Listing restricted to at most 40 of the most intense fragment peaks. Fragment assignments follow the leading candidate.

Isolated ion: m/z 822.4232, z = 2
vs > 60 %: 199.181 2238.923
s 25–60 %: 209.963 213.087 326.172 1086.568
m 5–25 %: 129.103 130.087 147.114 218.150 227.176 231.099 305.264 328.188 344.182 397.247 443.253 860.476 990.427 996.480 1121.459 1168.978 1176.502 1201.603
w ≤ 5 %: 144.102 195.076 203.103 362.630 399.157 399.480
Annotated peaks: 129.10 is y1-H2O; 130.09 is y1-NH3; 147.11 is y1; 203.10 is a2; 213.09 is b2-H2O; 231.10 is b2; 326.17 is b3-H2O; 328.19 is int LVD; 344.18 is b3; 443.25 is b4; 860.48 is y8; 1086.57 is y10; 1201.60 is y11
Best hit: ETLVDPETGEILAEK 90%
Modified residues: none | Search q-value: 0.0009 | Protein: DNA-directed RNA polymerase subunit beta (rpoB, P37870) | Organism: Bacillus subtilis | Neutral mass: 1642.832 Da

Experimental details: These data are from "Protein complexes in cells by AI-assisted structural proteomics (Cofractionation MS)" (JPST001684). organism=Bacillus subtilis subsp. subtilis str. 168. Cleavage enzyme: trypsin. Instrument used: Q Exactive.